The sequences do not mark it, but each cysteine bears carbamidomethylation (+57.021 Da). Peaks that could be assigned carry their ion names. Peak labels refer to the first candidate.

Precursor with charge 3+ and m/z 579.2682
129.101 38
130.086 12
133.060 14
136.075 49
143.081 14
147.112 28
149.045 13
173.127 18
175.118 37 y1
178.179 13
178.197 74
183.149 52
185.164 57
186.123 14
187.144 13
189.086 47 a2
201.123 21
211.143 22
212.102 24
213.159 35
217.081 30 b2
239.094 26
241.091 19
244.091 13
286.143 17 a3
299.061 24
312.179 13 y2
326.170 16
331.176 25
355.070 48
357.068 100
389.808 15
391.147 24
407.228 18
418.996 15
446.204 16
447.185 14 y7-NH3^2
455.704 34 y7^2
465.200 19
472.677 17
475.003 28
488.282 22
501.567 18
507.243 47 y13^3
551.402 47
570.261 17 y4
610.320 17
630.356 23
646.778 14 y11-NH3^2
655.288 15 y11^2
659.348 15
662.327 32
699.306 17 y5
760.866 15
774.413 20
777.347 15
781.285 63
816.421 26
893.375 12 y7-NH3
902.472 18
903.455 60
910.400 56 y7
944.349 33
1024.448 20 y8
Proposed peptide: SEPIDGLNPNEEEHR (confidence 0.99)
Mods: none
Error: +1.1 ppm
Intensity explained: 22%
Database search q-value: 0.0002
Specificity: one end was not made by the enzyme

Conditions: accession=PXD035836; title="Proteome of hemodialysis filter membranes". Derived from Homo sapiens. Recorded for this sample: material: hemodialysis membrane eluate; clinical group: end stage renal disease; treatment: hemodialysis; extract: chaotropic buffer elution; method: Orbitrap Fusion Lumos. Protease used: trypsin. Fragmentation = HCD.